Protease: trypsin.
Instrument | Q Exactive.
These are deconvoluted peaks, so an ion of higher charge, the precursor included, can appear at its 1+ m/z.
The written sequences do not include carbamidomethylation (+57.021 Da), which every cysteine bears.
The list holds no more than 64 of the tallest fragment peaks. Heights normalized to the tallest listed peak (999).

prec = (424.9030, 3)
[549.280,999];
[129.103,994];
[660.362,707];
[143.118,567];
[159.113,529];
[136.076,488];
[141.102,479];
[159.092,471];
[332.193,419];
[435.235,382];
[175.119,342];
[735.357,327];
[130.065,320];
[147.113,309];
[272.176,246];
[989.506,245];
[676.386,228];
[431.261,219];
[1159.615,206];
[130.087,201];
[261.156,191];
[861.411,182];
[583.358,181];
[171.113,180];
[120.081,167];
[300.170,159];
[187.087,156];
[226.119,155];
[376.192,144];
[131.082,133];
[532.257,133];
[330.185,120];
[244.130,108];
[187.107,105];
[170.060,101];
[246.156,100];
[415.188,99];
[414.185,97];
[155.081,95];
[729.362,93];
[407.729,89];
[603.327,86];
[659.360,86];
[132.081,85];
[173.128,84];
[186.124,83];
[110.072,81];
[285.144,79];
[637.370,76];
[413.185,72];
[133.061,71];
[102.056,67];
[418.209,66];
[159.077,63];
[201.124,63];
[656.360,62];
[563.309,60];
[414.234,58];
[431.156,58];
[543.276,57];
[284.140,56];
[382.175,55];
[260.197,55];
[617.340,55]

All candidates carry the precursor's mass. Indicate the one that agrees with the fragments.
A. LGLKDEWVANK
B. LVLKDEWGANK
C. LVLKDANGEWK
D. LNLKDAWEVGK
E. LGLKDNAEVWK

Option A: LGLKDEWVANK. Matches among the b and y ions: 11 for A, 5 for B, 2 for C, 2 for D and 5 for E.

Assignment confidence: high
Peak identities: y1-H2O = 129.10; a2 = 143.12; immonium W = 159.09; y3 = 332.19; y1 = 147.11; y8 = 989.51; y4 = 431.26; y10 = 1159.62; y1-NH3 = 130.09; y2 = 261.16; y7 = 861.41; b2 = 171.11; y2²⁺ = 131.08; y2-NH3 = 244.13; y6-NH3 = 729.36; immonium E = 102.06; b6 = 656.36; y4-NH3 = 414.23; internal-DEW = 431.16; y5 = 617.34